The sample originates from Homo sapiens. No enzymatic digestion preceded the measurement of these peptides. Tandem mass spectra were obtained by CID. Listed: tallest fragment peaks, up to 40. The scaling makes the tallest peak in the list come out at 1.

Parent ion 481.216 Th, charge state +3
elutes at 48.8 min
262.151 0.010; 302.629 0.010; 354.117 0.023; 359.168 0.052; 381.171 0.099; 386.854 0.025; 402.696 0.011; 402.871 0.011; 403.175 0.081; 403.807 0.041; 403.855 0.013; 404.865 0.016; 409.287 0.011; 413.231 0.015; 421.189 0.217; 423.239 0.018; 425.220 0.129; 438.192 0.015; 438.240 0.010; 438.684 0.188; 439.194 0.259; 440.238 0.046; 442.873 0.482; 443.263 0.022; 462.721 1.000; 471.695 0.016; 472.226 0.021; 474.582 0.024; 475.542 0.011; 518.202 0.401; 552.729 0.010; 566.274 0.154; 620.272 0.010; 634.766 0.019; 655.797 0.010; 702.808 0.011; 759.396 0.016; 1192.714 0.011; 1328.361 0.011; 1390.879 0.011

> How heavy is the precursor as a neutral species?
1440.626 Da, which is the difference m/z − 1.00728 multiplied by 3.

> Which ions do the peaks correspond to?
566.274 [y4], 462.721 [y7²⁺], 442.873 [y10³⁺], 403.175 [b3], 518.202 [b4], 381.171 [b6²⁺], 438.684 [b7²⁺], 552.729 [b9²⁺], 475.542 [prec-NH3³⁺], 359.168 [internal-RDS]

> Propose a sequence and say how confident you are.
DMRDSRDPMYR
Estimated confidence: 98%
Could also be: none